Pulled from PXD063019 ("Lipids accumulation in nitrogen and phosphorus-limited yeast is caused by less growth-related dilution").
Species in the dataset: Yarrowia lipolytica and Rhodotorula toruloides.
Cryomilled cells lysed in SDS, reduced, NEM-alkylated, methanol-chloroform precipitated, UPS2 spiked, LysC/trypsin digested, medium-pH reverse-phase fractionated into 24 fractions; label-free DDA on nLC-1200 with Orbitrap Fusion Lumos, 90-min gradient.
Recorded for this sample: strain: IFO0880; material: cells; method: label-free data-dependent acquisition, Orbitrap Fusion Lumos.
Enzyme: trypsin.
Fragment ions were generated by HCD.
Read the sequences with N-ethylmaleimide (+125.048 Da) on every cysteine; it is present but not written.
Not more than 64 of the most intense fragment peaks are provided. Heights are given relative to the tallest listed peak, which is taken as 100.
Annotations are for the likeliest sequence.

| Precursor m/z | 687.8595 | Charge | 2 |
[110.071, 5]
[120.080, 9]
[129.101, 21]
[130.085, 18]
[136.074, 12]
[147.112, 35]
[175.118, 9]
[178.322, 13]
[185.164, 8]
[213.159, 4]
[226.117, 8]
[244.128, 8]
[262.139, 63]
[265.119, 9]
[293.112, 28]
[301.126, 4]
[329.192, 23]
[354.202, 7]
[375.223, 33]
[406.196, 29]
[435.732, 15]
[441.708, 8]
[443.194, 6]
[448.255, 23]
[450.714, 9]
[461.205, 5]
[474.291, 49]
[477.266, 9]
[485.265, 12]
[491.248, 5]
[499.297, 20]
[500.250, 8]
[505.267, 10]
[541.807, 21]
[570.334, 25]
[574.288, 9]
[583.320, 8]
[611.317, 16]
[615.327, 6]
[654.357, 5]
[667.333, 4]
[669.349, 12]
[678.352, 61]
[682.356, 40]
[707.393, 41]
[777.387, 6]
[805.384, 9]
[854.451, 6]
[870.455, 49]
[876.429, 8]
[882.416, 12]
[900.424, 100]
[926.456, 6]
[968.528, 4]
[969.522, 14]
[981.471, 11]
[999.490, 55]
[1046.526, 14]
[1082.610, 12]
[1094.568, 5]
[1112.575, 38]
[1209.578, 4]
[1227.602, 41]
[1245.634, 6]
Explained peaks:
110.071: immonium H
136.074: immonium Y
175.118: y1
265.119: a2
293.112: b2
329.192: y3
354.202: y7++
406.196: b3
435.732: y8++
477.266: a4
485.265: y9++
499.297: y5
505.267: b4
541.807: y10++
570.334: y6
707.393: y7
777.387: a6
805.384: b6
870.455: y8
876.429: b7
969.522: y9
1046.526: b9
1082.610: y10
Possible peptides:
- YELVYHAGIPGR (confidence 99%)
Modifications: none
Elemental formula: C64H95N17O17
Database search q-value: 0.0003
Precursor neutral mass: 1373.704 Da